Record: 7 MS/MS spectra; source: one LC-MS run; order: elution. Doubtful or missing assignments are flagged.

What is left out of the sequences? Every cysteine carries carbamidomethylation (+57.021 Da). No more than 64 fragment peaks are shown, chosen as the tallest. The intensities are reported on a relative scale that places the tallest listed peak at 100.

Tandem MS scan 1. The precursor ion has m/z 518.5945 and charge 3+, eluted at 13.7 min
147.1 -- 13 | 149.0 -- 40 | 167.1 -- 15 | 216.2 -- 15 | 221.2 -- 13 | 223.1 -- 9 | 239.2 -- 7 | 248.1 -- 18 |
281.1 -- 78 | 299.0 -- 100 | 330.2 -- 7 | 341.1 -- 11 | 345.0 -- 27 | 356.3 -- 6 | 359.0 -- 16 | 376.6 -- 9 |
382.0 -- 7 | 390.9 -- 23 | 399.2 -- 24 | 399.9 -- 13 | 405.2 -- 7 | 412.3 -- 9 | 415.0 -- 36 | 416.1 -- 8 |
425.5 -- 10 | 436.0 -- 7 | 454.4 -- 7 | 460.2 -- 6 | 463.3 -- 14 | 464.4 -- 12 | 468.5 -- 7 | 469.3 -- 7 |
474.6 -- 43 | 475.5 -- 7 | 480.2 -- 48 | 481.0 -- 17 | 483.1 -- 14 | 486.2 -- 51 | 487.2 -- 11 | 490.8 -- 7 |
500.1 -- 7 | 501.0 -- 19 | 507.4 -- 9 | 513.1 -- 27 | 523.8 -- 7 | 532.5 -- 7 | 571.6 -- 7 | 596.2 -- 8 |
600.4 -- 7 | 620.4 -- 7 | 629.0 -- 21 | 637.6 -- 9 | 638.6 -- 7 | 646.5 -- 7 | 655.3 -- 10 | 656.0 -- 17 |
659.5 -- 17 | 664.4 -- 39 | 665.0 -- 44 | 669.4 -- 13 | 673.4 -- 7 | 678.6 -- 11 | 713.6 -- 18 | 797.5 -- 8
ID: not identified

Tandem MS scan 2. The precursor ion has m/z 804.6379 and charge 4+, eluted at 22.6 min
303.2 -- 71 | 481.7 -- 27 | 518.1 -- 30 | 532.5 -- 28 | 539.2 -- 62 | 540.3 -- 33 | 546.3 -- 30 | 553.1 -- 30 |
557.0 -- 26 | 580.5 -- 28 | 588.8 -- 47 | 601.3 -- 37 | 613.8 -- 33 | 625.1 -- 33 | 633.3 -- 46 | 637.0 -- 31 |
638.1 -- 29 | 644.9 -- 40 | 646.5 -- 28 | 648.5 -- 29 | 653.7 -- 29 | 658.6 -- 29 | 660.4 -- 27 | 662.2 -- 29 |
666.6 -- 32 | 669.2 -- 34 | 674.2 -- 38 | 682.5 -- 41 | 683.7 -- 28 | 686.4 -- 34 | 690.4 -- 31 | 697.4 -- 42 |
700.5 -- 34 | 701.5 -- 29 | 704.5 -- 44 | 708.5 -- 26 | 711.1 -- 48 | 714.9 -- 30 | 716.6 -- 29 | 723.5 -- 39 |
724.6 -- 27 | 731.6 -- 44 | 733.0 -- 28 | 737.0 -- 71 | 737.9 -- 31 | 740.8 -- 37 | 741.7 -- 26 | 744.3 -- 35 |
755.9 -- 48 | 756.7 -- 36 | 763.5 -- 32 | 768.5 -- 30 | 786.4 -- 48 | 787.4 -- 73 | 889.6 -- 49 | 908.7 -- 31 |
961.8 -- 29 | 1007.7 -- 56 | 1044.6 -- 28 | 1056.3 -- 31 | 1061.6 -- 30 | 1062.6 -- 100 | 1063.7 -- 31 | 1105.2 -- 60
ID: SEGHEEKPLPPAQSQTQEGGPAAGKASGADQR
Match probability: 99%
Elemental formula: C132H211N43O51; Taxon: Mus musculus
Labelled peaks:
- 303.2: y2
- 546.3: y5
- 553.1: b10^2
- 633.3: y6
- 637.0: b12^2
- 669.2: b6
- 704.5: y7
- 889.6: y9
- 908.7: y19^2
- 1007.7: b9
- 1044.6: b20^2
- 1105.2: y23^2

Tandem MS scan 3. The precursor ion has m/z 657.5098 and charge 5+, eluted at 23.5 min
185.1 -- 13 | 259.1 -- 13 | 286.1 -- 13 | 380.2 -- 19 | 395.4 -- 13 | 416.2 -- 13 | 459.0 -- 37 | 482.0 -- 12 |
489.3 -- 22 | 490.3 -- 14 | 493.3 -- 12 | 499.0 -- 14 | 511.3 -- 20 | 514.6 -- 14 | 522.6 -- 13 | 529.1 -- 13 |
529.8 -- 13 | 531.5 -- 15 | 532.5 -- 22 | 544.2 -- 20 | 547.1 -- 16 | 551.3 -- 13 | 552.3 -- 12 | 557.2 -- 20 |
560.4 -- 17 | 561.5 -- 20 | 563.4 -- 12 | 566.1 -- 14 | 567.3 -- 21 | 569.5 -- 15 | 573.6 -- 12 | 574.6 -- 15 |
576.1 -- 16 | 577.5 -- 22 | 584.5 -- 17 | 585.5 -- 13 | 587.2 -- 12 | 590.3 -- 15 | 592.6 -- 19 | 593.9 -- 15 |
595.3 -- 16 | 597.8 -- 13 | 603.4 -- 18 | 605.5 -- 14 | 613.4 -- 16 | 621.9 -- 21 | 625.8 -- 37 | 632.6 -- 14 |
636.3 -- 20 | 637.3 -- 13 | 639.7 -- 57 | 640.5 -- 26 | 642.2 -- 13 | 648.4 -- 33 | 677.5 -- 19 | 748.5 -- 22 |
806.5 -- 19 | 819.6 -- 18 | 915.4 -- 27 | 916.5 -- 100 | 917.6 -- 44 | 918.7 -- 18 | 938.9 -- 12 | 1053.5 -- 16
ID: LANHDEGSDDEEEETPKKQNTPAASTTQLK
Match probability: 90%
Elemental formula: C134H215N39O57; Taxon: Mus musculus
Labelled peaks:
- 185.1: b2
- 459.0: y9^2
- 489.3: y4
- 551.3: b5
- 590.3: y5
- 677.5: y6
- 748.5: y7
- 819.6: y8
- 916.5: y9
- 917.6: y9 13C

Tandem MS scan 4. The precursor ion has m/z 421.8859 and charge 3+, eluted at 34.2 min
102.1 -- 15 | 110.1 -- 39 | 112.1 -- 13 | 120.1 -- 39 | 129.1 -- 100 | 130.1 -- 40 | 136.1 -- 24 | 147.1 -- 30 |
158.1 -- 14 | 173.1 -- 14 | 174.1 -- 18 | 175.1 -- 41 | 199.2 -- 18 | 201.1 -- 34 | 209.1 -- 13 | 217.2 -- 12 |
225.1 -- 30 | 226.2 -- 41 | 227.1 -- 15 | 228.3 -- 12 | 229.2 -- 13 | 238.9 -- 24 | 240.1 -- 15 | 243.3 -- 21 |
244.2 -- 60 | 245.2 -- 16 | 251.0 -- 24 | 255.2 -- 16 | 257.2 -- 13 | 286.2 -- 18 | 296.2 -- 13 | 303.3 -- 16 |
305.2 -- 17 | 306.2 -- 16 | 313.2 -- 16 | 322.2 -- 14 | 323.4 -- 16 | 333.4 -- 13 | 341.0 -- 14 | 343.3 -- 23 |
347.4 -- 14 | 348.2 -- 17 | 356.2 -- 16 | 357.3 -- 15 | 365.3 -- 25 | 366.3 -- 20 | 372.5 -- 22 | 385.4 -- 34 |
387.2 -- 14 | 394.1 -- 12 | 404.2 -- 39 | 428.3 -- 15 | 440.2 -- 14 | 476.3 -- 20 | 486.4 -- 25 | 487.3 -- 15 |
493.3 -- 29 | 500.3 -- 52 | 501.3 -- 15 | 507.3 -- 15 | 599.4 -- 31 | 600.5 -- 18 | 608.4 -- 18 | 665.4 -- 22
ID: unassigned

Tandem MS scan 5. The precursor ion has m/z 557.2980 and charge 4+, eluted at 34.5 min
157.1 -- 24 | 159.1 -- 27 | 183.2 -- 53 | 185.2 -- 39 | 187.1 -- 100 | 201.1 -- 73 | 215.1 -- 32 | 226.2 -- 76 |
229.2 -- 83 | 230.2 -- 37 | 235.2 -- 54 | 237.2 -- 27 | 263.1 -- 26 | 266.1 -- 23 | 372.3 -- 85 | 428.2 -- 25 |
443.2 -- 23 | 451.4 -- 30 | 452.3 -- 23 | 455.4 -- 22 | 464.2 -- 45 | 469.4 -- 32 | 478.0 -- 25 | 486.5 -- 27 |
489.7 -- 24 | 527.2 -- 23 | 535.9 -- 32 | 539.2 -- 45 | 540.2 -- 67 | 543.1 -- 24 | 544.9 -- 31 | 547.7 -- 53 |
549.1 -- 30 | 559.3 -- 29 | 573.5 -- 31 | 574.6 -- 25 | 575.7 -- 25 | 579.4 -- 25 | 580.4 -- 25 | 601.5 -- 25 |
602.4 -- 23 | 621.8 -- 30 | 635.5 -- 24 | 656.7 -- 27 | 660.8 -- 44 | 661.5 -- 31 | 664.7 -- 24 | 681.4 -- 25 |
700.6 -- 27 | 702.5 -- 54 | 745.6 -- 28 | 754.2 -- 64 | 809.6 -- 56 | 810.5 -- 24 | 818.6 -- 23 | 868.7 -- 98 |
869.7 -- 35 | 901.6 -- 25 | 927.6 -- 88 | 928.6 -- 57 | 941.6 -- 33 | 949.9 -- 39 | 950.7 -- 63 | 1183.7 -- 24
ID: LDVYTQWHQQPQTTKPKK
Match probability: 99%
Elemental formula: C101H156N28O29; Taxon: Mus musculus
Labelled peaks:
- 159.1: immonium W
- 201.1: a2
- 229.2: b2
- 372.3: y3
- 601.5: y5
- 660.8: y11^2
- 702.5: y6
- 754.2: y12^2
- 868.7: y14^2
- 927.6: y8
- 928.6: y8 13C
- 949.9: y15^2
- 1183.7: y10

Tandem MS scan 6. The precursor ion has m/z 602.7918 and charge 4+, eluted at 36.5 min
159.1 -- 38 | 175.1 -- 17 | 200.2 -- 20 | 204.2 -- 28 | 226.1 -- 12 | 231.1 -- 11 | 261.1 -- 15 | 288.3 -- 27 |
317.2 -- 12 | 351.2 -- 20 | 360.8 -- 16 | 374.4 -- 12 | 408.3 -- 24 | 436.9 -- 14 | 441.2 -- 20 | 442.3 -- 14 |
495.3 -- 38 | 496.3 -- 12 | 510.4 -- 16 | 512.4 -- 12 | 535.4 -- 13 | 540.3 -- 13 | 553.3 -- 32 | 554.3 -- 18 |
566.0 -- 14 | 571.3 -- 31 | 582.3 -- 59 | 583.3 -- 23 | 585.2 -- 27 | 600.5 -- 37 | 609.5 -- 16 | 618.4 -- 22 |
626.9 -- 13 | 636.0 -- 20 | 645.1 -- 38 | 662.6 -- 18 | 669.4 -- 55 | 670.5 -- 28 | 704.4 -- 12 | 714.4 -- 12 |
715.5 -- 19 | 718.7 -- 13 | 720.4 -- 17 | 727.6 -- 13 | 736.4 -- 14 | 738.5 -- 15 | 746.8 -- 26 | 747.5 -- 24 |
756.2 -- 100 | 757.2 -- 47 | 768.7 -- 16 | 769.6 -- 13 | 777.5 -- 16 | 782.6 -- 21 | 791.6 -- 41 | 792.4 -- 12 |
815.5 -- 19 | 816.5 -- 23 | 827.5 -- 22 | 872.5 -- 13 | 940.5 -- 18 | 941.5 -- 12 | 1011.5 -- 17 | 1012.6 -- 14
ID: EEAKLPQQSHSAFGAASSSSGFGK
Match probability: 99%
Elemental formula: C103H158N30O37; Taxon: Mus musculus
Labelled peaks:
- 204.2: y2
- 231.1: a2
- 351.2: y3
- 408.3: y4
- 441.2: b4-17
- 495.3: y5
- 496.3: y5 13C
- 553.3: b5-18
- 571.3: b5
- 582.3: y6
- 583.3: y6 13C
- 618.4: b11^2
- 645.1: b12-18^2 or y20-18^3
- 669.4: y7
- 670.5: y7 13C
- 727.6: b13^2
- 756.2: b14^2
- 782.6: b15-18^2
- 791.6: b15^2
- 1011.5: b9
- 1012.6: b9 13C

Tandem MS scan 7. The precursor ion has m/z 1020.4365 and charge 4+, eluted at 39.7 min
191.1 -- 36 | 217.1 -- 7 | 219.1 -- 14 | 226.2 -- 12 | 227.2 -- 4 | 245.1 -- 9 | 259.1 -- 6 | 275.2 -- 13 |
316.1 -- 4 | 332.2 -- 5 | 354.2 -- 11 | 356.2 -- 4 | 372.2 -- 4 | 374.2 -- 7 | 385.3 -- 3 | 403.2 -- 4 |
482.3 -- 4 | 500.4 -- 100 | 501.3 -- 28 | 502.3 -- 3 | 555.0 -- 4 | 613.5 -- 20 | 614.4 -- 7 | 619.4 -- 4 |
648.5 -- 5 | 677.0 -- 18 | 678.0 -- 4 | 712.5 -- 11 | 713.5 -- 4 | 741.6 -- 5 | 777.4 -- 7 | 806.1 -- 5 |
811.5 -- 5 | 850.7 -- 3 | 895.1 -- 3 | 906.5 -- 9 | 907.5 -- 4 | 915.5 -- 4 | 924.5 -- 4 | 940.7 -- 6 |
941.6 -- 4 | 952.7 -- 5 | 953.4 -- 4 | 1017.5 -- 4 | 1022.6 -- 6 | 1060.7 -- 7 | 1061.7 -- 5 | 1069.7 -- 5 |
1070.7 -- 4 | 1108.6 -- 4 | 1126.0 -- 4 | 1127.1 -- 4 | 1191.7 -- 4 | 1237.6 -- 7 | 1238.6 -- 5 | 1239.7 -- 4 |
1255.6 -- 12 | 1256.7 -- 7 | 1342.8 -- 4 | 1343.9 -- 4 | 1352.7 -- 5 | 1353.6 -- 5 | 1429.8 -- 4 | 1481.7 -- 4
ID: M[Oxidation]APPPKEVEEDSEDEEMSEDEDDSSGEEEVVIPQKK
Match probability: 98%
Elemental formula: C166H260N40O75S2; Taxon: Mus musculus
Labelled peaks:
- 191.1: a2
- 219.1: b2
- 275.2: y2
- 316.1: b3
- 385.3: y3-18
- 403.2: y3
- 500.4: y4
- 501.3: y4 13C
- 613.5: y5
- 614.4: y5 13C
- 712.5: y6
- 713.5: y6 13C
- 811.5: y7
- 895.1: y16^2
- 940.7: y8
- 941.6: y8 13C
- 1060.7: y19^2
- 1069.7: y9
- 1070.7: y9 13C
- 1126.0: y20^2
- 1255.6: y11
- 1256.7: y11 13C
- 1342.8: y12
- 1343.9: y12 13C
- 1429.8: y13

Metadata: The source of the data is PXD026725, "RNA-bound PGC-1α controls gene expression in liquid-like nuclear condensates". The sample derives from Mus musculus. The study asks how the C-terminal domain of the transcriptional coactivator PGC-1α binds RNA and assembles protein complexes in muscle cells. Recombinant His-tagged PGC-1α CTD was used to pull down interacting proteins from C2C12 myotube nuclear extracts, with or without RNase treatment, against no-bait controls; TMT proteomics was also performed. Proteolytic enzyme: trypsin. Fragment m/z values are accurate only to about 0.5.